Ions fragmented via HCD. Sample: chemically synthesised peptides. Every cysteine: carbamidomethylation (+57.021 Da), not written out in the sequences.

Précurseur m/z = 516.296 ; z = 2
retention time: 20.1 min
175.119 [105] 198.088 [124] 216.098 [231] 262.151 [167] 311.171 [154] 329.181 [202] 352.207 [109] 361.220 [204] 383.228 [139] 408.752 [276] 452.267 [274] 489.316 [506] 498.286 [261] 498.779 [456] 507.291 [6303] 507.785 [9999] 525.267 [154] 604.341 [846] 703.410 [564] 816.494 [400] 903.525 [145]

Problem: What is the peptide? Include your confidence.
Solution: QSLVDKVSR (confidence 99%)

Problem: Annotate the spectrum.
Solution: y1 (175.119); b2-18 (198.088); b2 (216.098); y2 (262.151); b3-18 (311.171); b3 (329.181); y6^2 (352.207); y3 (361.220); y7^2 (408.752); y8^2 (452.267); y4 (489.316); p-18^2 (507.291); p-17^2 (507.785); b5-18 (525.267); y5 (604.341); y6 (703.410); y7 (816.494); y8 (903.525)

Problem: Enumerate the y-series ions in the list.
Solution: y1, y2, y3, y4, y5, y6, y7 and y8.

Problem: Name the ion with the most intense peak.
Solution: m/z 507.785 is identified as p-17^2, representing the whole peptide after loss of ammonia.